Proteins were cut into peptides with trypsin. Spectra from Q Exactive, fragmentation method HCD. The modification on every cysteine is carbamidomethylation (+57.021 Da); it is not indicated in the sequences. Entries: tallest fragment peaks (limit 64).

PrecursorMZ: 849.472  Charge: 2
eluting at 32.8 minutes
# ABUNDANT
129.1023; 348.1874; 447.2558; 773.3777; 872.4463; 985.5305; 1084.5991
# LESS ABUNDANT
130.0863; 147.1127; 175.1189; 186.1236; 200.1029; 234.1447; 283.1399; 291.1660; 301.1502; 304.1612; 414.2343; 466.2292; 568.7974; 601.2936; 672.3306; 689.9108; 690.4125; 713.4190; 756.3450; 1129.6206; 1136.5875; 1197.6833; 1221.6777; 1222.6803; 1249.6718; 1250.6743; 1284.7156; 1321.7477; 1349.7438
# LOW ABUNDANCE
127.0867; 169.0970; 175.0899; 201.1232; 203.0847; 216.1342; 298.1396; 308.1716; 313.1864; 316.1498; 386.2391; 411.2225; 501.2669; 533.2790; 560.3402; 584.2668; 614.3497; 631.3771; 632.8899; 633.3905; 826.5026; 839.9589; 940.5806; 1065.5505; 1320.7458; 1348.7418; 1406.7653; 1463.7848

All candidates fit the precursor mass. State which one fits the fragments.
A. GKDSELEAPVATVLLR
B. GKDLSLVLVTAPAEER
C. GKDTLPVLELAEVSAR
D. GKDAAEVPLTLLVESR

Answer B: GKDLSLVLVTAPAEER.

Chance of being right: 0.99
Peak assignments: 985.5305 (y9+), 773.3777 (y7+), 872.4463 (y8+), 1084.5991 (y10+), 601.2936 (y5+), 301.1502 (b3+), 1284.7156 (y12+), 1197.6833 (y11+), 672.3306 (y6+), 175.1189 (y1+), 186.1236 (b2+), 304.1612 (y2+), 713.4190 (b7+), 283.1399 (b3-H2O+), 414.2343 (b4+), 756.3450 (y7-NH3+), 298.1396 (PAE internal), 614.3497 (b6+), 826.5026 (b8+), 584.2668 (y5-NH3+), 501.2669 (b5+), 201.1232 (LS internal), 316.1498 (DLS internal), 386.2391 (a4+), 169.0970 (b2-NH3+)